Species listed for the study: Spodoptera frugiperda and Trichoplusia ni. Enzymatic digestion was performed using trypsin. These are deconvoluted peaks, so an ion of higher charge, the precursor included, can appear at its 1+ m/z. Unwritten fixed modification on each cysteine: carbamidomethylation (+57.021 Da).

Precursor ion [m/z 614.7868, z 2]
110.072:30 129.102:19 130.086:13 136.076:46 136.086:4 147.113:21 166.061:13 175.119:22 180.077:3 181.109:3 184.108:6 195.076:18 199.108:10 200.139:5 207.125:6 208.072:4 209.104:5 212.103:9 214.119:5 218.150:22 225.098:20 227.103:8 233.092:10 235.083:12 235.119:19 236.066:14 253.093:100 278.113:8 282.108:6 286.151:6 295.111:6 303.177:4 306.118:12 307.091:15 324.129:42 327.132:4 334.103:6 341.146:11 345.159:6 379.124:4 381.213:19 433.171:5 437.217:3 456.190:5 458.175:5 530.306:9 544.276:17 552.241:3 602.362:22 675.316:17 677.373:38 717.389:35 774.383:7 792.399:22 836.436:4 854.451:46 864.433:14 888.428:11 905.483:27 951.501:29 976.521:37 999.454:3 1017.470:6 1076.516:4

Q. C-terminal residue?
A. That is lysine (K).

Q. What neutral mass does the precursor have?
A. 1227.559 Da; that is (m/z − 1.00728) times 2.

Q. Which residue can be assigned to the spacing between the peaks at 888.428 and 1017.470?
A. The residue mass of glutamate (E) is 129.043, which matches the gap of 129.042.

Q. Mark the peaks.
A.
147.113 → y1 +K
218.150 → y2 +A
381.213 → y3 +Y
544.276 → y4 +Y
675.316 → y5 +M
774.383 → y6 +V
888.428 → y7 +N
1017.470 → y8 +E
212.103 → b2 +NP
341.146 → b3 +E
129.102 → y1-18
130.086 → y1-17
200.139 → y2-18
999.454 → y8-18
195.076 → b2-17
184.108 → a2
345.159 → NVM internal
458.175 → MYY internal
136.076 → imm Y

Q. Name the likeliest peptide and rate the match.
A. {"NPENVMYYAK": "99%"}

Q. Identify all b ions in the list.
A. b2 and b3.

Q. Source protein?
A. N-alpha-acetyltransferase 15, NatA auxiliary subunit (LOC118271157, A0A9R0DSH6, Spodoptera frugiperda), residues 253 to 262 (other genes whose proteins hold it: 2).